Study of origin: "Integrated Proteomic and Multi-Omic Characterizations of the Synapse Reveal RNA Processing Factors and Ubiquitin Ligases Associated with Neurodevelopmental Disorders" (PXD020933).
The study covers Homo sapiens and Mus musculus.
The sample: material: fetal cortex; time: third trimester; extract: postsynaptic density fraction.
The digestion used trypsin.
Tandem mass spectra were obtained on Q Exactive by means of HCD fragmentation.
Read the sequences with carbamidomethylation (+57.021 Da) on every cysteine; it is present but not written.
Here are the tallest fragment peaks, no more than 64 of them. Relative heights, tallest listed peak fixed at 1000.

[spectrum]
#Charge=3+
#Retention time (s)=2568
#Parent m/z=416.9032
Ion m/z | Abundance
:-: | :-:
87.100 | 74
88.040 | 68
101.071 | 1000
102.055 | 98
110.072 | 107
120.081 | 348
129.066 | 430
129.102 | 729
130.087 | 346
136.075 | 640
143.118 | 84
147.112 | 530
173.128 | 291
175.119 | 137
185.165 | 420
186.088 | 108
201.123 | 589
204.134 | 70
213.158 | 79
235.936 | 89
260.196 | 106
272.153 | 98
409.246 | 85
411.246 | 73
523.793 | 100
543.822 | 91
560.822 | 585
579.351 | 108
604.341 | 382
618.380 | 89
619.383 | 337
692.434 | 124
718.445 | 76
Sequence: GAGQDKLGIYVK
How sure: high
PTMs: none | Mass error: +0.3 ppm | Bonds covered: 6 of 11 | Measured neutral mass: 1247.688 Da
Ion assignments: 88.04 = imm. D, 101.07 = a2, 129.07 = b2, 129.10 = y1-H2O, 130.09 = y1-NH3, 136.08 = imm. Y, 147.11 = y1, 186.09 = b3, 409.25 = y3, 523.79 = y9-NH3(2+), 560.82 = y10(2+), 579.35 = y5, 692.43 = y6